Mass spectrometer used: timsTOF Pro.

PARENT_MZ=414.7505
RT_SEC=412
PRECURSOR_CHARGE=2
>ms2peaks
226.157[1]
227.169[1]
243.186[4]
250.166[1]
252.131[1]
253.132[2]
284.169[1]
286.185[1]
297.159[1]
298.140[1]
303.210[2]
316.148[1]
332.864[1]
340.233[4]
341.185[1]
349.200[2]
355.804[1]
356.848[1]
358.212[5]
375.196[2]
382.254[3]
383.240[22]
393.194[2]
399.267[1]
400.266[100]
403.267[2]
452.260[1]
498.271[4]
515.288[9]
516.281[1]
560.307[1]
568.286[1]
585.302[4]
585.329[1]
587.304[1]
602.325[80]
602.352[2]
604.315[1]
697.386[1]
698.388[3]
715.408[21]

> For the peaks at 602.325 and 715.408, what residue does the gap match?
Observed difference: 113.083. Matching residue: leucine or isoleucine (L/I). Residue mass: 113.084.

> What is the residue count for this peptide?
Residues: 7.

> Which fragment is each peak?
internal PK at 226.157; y2-NH3 at 286.185; internal ISD-H2O at 298.140; y2 at 303.210; internal ISD at 316.148; y6-H2O++ at 349.200; y6++ at 358.212; y3-H2O at 382.254; y3-NH3 at 383.240; y3 at 400.266; y4-NH3 at 498.271; y4 at 515.288; y5-NH3 at 585.302; y5 at 602.325; y6-H2O at 697.386; y6-NH3 at 698.388; y6 at 715.408

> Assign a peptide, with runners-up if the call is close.
IISDPKR
Certainty: 99%

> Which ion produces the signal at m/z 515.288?
The identity of the m/z 515.288 peak is y4: the last 4 residues (DPKR), charge 1+.

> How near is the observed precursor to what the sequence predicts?
The theoretical m/z is 414.7505, which gives an error of -0.1 ppm.

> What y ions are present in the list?
y2, y3, y4, y5 and y6.

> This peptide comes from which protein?
Peroxiredoxin (LOC101498199, A0A1S2YLK9, Cicer arietinum), residues 98 to 104; the same sequence is also encoded elsewhere (other genes: 2).